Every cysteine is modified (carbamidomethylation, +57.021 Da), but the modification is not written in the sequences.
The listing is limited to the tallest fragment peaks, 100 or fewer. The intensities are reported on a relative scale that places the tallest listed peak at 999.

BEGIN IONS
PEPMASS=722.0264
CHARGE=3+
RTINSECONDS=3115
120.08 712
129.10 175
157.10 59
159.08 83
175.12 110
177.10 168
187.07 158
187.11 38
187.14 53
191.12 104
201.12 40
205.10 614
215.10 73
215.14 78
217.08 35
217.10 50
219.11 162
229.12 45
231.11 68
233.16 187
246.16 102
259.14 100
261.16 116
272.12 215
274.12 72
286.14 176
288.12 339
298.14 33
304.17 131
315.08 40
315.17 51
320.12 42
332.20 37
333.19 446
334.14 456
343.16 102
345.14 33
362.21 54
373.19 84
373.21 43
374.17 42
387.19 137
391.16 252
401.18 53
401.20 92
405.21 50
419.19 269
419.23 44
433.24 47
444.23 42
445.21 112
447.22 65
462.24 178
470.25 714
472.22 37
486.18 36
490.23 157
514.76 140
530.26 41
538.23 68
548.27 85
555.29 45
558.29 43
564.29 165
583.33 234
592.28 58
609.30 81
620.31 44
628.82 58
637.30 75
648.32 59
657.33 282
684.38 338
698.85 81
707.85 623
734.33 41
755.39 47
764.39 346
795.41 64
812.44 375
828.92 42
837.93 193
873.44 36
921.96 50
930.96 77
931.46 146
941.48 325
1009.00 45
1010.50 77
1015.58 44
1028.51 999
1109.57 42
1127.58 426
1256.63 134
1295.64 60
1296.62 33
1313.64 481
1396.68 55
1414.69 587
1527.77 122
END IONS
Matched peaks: 175.12 (y1 +R) | 246.16 (y2 +A) | 333.19 (y3 +S) | 470.25 (y4 +H) | 583.33 (y5 +I) | 684.38 (y6 +T) | 812.44 (y7 +Q) | 941.48 (y8 +E) | 1028.51 (y9 +S) | 514.76 (y9++) | 1127.58 (y10 +V) | 564.29 (y10++) | 1256.63 (y11 +E) | 628.82 (y11++) | 1313.64 (y12 +G) | 657.33 (y12++) | 1414.69 (y13 +T) | 707.85 (y13++) | 1527.77 (y14 +I) | 764.39 (y14++) | 837.93 (y15++ +F) | 873.44 (y16++ +A) | 930.96 (y17++ +D) | 1009.00 (y19++ +GV) | 205.10 (b2 +FG) | 304.17 (b3 +V) | 419.19 (b4 +D) | 490.23 (b5 +A) | 637.30 (b6 +F) | 795.41 (y7-NH3) | 462.24 (y8-H2O++) | 1010.50 (y9-H2O) | 1109.57 (y10-H2O) | 555.29 (y10-H2O++) | 1295.64 (y12-H2O) | 1296.62 (y12-NH3) | 648.32 (y12-H2O++) | 1396.68 (y13-H2O) | 698.85 (y13-H2O++) | 755.39 (y14-H2O++) | 828.92 (y15-H2O++) | 921.96 (y17-H2O++) | 401.18 (b4-H2O) | 472.22 (b5-H2O) | 177.10 (a2) | 609.30 (a6) | 129.10 (GV-CO internal) | 157.10 (GV internal) | 159.08 (TG internal) | 187.07 (DA internal) | 187.11 (VS internal) | 187.14 (IT-CO internal) | 191.12 (AF-CO internal) | 201.12 (EV-CO internal) | 215.10 (VD internal) | 215.14 (IT internal) | 217.08 (SE internal) | 219.11 (AF internal) | 229.12 (EV internal) | 233.16 (FI-CO internal) | 261.16 (FI internal) | 272.12 (GVD internal) | 286.14 (VDA internal) | 288.12 (TGE internal) | 332.20 (AFI internal) | 334.14 (DAF internal) | 343.16 (GVDA internal) | 345.14 (SEQ internal) | 362.21 (FIT internal) | 387.19 (TGEV internal) | 401.20 (ITGE internal) | 419.23 (FITG internal) | 433.24 (AFIT internal) | 447.22 (DAFI internal) | 120.08 (imm. F) | 931.46 (y17++ M+1)
Sequence: FGVDAFITGEVSEQTIHSAR
Estimated confidence: 0.99
Modifications: none
Monoisotopic mass: 2163.0596 Da
Error: -1.1 ppm
Intensity explained: 90%
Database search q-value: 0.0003
Source protein: GTP cyclohydrolase 1 type 2 homolog (ybgI, P0AFP8)
Protein positions: 185-204
Species: Escherichia coli
Residues the ladder does not order: none

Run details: The sample material stems from Escherichia coli. The sample: material: Fanconi anaemia monoubiquitin ligase complex; extract: SCX fractionation; fraction: SCX 25 to 28. Digestion: trypsin. Spectra from Q Exactive.